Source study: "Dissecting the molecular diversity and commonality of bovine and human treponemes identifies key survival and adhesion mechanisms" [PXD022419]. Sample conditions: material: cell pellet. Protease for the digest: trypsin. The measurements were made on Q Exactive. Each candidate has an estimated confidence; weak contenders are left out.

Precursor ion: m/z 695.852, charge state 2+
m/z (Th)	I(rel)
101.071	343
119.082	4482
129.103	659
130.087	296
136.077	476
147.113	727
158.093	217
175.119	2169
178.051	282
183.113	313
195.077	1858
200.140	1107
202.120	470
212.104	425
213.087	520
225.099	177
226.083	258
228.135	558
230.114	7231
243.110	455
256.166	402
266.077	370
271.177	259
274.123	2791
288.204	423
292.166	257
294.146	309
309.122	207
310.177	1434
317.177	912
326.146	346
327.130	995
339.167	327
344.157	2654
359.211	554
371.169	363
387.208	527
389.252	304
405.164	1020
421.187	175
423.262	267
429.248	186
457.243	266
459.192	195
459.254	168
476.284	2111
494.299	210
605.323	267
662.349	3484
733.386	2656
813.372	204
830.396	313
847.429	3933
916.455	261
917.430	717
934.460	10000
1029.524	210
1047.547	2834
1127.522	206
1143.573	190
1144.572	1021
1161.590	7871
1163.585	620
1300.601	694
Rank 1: TQNLSNAGESTIR - 0.99
Molecular formula: C55H95N19O23
Monoisotopic mass: 1389.6848 Da
Explained intensity: 72%
Bonds covered: 11 of 12
Source protein: Uncharacterized protein (TPHV1_30160, A0A0B7GZ68)
Fragment matches: immonium Q 101.071, y(1)-NH3 158.093, y(1) 175.119, internal NL-CO 200.140, a(2) 202.120, b(2)-H2O 212.104, b(2)-NH3 213.087, internal NL 228.135, b(2) 230.114, internal QN 243.110, y(2)-NH3 271.177, y(2) 288.204, b(3)-H2O 326.146, b(3)-NH3 327.130, b(3) 344.157, y(3) 389.252, a(4) 429.248, b(4) 457.243, y(4)-NH3 459.254, y(4) 476.284, y(5) 605.323, y(6) 662.349, y(7) 733.386, y(8)-NH3 830.396, y(8) 847.429, y(9)-H2O 916.455, y(9)-NH3 917.430, y(9) 934.460, y(10) 1047.547, y(11)-H2O 1143.573, y(11)-NH3 1144.572, y(11) 1161.590